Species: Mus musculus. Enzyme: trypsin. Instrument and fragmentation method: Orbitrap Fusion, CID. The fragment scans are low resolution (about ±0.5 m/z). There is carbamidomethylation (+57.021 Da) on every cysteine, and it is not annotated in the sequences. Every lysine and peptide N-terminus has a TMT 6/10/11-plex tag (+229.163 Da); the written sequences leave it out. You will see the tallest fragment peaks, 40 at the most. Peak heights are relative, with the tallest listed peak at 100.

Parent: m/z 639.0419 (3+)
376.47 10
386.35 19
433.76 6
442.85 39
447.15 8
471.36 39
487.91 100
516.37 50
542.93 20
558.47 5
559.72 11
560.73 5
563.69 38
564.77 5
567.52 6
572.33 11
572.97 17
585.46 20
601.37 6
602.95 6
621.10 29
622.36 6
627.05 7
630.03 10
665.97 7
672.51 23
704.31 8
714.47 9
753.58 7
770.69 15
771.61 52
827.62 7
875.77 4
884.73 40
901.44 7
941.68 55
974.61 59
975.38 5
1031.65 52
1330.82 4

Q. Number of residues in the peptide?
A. The peptide has 15 residues.

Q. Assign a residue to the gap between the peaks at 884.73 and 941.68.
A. A residue mass of 57.02, that of glycine (G), matches the observed gap of 56.95.

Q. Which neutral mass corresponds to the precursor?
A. Result 1914.104 Da; calc: (m/z − 1.00728) × 3.

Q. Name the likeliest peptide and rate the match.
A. TLVEVLGPYEPLLSR (confidence 0.99)

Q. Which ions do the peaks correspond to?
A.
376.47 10 ?
386.35 19 b(5) 2+
433.76 6 ?
442.85 39 b(6) 2+
447.15 8 ?
471.36 39 b(7) 2+
487.91 100 y(8) 2+
516.37 50 y(9) 2+
542.93 20 ?
558.47 5 ?
559.72 11 ?
560.73 5 ?
563.69 38 ?
564.77 5 ?
567.52 6 y(5)-H2O
572.33 11 ?
572.97 17 y(10) 2+
585.46 20 y(5)
601.37 6 b(9) 2+
602.95 6 ?
621.10 29 ?
622.36 6 y(11) 2+
627.05 7 ?
630.03 10 ?
665.97 7 b(10) 2+
672.51 23 b(4)
704.31 8 ?
714.47 9 y(6)
753.58 7 b(5)-H2O
770.69 15 ?
771.61 52 b(5)
827.62 7 b(13) 2+
875.77 4 ?
884.73 40 b(6)
901.44 7 ?
941.68 55 b(7)
974.61 59 y(8)
975.38 5 ?
1031.65 52 y(9)
1330.82 4 b(10)

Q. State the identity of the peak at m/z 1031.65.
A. The peak at m/z 1031.65 is y(9): the last 9 residues (GPYEPLLSR), charge 1+.

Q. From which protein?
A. Reticulophagy regulator 3 (Retreg3, Q9CQV4), residues 41 to 55.

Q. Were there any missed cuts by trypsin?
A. Count: 0.

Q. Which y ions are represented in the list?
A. y5, y6, y8, y9, y10 and y11.